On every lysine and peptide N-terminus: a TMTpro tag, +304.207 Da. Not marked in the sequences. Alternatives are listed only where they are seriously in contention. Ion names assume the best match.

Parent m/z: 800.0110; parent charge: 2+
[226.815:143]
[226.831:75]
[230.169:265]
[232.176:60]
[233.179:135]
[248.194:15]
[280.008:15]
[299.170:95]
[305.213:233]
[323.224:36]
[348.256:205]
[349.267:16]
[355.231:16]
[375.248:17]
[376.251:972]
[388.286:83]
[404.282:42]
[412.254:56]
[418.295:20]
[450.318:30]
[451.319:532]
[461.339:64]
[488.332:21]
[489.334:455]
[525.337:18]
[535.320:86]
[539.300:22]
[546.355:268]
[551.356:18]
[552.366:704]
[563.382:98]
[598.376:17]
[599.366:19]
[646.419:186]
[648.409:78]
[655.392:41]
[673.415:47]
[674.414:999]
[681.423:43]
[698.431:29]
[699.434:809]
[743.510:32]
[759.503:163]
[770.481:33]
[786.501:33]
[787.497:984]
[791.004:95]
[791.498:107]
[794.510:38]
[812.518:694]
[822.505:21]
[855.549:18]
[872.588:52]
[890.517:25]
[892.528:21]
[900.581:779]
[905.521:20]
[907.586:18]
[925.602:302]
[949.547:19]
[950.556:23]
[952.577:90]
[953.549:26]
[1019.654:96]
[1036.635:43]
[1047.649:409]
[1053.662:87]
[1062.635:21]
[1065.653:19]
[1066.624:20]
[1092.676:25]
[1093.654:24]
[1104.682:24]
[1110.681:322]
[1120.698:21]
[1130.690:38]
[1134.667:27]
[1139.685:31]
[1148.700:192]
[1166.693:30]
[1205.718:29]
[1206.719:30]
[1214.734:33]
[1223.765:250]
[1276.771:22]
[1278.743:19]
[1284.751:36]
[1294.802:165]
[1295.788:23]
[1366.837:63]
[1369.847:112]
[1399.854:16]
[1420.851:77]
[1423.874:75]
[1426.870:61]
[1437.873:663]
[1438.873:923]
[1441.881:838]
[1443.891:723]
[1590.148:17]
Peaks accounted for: y1 451.319 | y2 552.366 | y3 699.434 | y4 812.518 | y5 925.602 | y6 1053.662 | y7 1110.681 | y8 1223.765 | b1 376.251 | b2 489.334 | b3 546.355 | b4 674.414 | b5 787.497 | b6 900.581 | b7 1047.649 | b8 1148.700 | y3-H2O 681.423 | y4-H2O 794.510 | y5-H2O 907.586 | y6-NH3 1036.635 | y7-H2O 1092.676 | y7-NH3 1093.654 | b8-H2O 1130.690 | a1 348.256 | a2 461.339 | a4 646.419 | a5 759.503 | a6 872.588 | a7 1019.654 | a8 1120.698 | p-H2O^2 791.004 | p-NH3^2 791.498 | internal LGQ 299.170 | internal QIL 355.231 | internal LGQI 412.254 | intact tag 305.213
Best candidate: ALGQILFTK - almost certain
Modified residues: only the fixed ones
Molecular formula: C63[13C]14H129N13[15N]4O18
Theoretical neutral mass: 1598.0053 Da
Mass error: +1.4 ppm
Share of listed intensity explained: 64%
Bond coverage: 8 of 8
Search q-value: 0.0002
Residues whose order the peaks leave open: none

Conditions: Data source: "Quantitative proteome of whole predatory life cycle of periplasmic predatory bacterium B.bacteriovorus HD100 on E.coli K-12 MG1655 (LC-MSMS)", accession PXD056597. This one is from Bdellovibrio bacteriovorus HD100. Sample details: strain: HD100 and K-12 MG1655; material: cell pellet; genotype: wild type; medium: Ca/HEPES buffer. Proteolytic enzyme: trypsin. Measured on Orbitrap Fusion Lumos.